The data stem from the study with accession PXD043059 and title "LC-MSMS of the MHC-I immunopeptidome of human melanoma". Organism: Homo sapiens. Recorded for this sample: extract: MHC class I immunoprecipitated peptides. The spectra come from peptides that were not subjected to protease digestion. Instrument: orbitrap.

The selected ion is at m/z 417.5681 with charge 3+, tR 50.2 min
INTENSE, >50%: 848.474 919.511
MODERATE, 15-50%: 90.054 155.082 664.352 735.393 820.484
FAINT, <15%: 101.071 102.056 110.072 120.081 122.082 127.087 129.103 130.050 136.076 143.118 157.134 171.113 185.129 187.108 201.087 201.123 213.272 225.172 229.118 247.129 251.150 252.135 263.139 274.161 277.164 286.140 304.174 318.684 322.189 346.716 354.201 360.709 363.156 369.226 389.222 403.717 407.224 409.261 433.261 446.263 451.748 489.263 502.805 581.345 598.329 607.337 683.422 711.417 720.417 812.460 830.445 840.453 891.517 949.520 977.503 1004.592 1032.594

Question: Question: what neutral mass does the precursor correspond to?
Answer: 1249.682 Da; that is (m/z − 1.00728) times 3.

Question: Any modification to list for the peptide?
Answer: No reportable modification.

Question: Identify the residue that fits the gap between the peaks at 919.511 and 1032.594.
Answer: The two peaks differ by 113.083; this matches leucine or isoleucine (L/I), residue mass 113.084.

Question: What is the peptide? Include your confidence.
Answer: ALHERIQALEA, high, 99%

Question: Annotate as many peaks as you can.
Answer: 90.054 [y1+ +A] | 185.129 [b2+ +AL] | 322.189 [b3+ +H] | 607.337 [b5+ +ER] | 304.174 [b5++] | 720.417 [b6+ +I] | 360.709 [b6++] | 848.474 [b7+ +Q] | 919.511 [b8+ +A] | 1032.594 [b9+ +L] | 201.087 [y2-H2O+] | 451.748 [b8-NH3++] | 157.134 [a2+] | 820.484 [a7+] | 891.517 [a8+] | 251.150 [int LH] | 101.071 [imm(Q)] | 102.056 [imm(E)] | 110.072 [imm(H)]

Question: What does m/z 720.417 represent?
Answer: The ion observed at m/z 720.417 is b6+. It represents the first 6 residues (ALHERI), charge 1+.

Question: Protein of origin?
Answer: Golgin subfamily A member 3 (GOLGA3, Q08378), residues 1039 to 1049.

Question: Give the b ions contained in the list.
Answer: b2, b3, b5, b6, b7, b8 and b9.

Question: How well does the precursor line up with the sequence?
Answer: The computed m/z is 417.5666; the error is therefore +3.7 ppm.